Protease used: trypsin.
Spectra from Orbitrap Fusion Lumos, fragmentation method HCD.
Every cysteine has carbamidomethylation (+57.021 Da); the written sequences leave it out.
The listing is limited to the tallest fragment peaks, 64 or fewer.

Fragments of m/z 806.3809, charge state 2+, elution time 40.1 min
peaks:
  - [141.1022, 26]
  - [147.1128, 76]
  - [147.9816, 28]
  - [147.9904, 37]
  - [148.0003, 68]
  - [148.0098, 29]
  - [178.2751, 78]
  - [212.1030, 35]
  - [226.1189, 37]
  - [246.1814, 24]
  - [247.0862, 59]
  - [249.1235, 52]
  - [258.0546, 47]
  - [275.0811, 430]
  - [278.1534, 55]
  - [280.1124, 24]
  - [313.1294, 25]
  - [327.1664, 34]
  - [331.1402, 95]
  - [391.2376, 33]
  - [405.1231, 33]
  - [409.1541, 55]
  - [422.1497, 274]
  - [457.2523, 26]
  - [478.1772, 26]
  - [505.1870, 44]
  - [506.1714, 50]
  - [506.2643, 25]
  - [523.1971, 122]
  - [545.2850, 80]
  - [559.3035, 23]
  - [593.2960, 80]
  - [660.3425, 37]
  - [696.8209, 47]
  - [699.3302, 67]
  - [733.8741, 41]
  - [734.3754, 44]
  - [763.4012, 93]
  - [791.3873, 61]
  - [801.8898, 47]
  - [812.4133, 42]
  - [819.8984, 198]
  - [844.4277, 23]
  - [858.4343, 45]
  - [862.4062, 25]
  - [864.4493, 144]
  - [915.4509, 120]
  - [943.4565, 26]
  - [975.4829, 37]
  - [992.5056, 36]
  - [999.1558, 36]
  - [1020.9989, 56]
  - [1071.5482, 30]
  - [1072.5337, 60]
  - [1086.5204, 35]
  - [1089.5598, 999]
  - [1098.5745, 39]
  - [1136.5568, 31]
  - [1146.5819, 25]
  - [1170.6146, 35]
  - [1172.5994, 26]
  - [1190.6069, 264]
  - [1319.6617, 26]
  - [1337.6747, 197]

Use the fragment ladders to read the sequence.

A neutral mass of 1610.747 Da follows from the precursor at m/z 806.3809 with charge 2+.

Here is the y series, read from the C-terminus and starting from water plus a proton (19.018):
y1 147.1128: +128.0950 = K
y2 278.1534: +131.0406 = M
y3 391.2376: +113.0842 = L/I
y4 506.2643: +115.0267 = D
y5 593.2960: +87.0317 = S
y7 763.4012: +170.1052 = maybe A + V, or G + L/I; order not shown
y8 864.4493: +101.0481 = T
y9 992.5056: +128.0563 = Q
y10 1089.5598: +97.0542 = P
y11 1190.6069: +101.0471 = T
y12 1337.6747: +147.0678 = F
Step from the final y ion to the whole peptide (MH+): 274.08 = maybe C(+57.02) + N; order not shown

Here is the b series, read from the N-terminus and starting from a proton (1.007):
b2 275.0811: +274.0738 = maybe C(+57.02) + N; order not shown
b3 422.1497: +147.0686 = F
b4 523.1971: +101.0474 = T

That gives [274.0738 Da]FTPQT[170.1052 Da]SDLMK; these steps do not settle the rest. Read L as L or I.

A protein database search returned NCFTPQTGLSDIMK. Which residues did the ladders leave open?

- NC[+57.0215]: calculated 274.074, observed 274.0738
- GL: calculated 170.106, observed 170.1052
Its calculated mass is 1610.743 Da, and the precursor gives 1610.747.

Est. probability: 99%
Explained peaks:
y_1 147.1128
int PQ 226.1189
a_2 247.0862
int FT 249.1235
b_2-NH3 258.0546
b_2 275.0811
y_2 278.1534
int TPQ 327.1664
y_3 391.2376
b_3-NH3 405.1231
int CFT 409.1541
b_3 422.1497
b_4-H2O 505.1870
b_4-NH3 506.1714
y_4 506.2643
b_4 523.1971
y_10^2 545.2850
y_5 593.2960
y_12-H2O^2 660.3425
y_7 763.4012
y_8 864.4493
y_9-NH3 975.4829
y_9 992.5056
y_10-H2O 1071.5482
y_10-NH3 1072.5337
y_10 1089.5598
y_11-H2O 1172.5994
y_11 1190.6069
y_12-H2O 1319.6617
y_12 1337.6747